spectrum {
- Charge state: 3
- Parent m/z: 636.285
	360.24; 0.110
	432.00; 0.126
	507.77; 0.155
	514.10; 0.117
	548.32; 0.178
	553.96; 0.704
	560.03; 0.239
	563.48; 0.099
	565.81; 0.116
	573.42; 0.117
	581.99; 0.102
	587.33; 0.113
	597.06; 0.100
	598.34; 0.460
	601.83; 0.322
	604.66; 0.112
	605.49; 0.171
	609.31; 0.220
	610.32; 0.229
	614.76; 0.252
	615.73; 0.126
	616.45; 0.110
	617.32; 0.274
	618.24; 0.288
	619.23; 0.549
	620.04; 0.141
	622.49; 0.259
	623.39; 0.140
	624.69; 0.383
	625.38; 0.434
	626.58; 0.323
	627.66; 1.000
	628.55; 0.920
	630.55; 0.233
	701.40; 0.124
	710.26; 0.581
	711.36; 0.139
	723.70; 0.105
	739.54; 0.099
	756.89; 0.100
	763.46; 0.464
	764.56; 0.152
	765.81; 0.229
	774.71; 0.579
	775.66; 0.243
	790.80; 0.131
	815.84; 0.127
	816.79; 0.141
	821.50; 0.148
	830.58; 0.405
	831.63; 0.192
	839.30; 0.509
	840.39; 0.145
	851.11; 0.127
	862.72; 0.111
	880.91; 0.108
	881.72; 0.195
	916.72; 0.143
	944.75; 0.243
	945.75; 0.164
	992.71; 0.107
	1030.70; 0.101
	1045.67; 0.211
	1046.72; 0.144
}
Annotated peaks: b3 360.24 | y15+++ 598.34 | y10++ 617.32 | y12++ 710.26 | y6 763.46 | y6 M+1 764.56 | y13++ 774.71 | y14++ 839.30 | b15++ 880.91
Proposed peptide: DDEEGKIEEVDEDKEK
Confidence: 99%
Could also be: -
Elemental formula: C77H123N19O37
Share of listed intensity explained: 21%
Bond coverage: 7 of 15
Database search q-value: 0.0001
Observed mass: 1905.833 Da
Stretches of unproven order: G5-K6, I7-V10, D11-E15

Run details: Sample species: Selaginella moellendorffii. Experimental condition: run type: fraction series; material: green tissue; extract: native protein extract, size exclusion chromatography; fraction: SEC fraction 20. Proteins were subjected to digestion with trypsin. Spectrometer: Orbitrap Fusion Lumos. Low-resolution MS/MS; allow 0.5 m/z on fragment masses.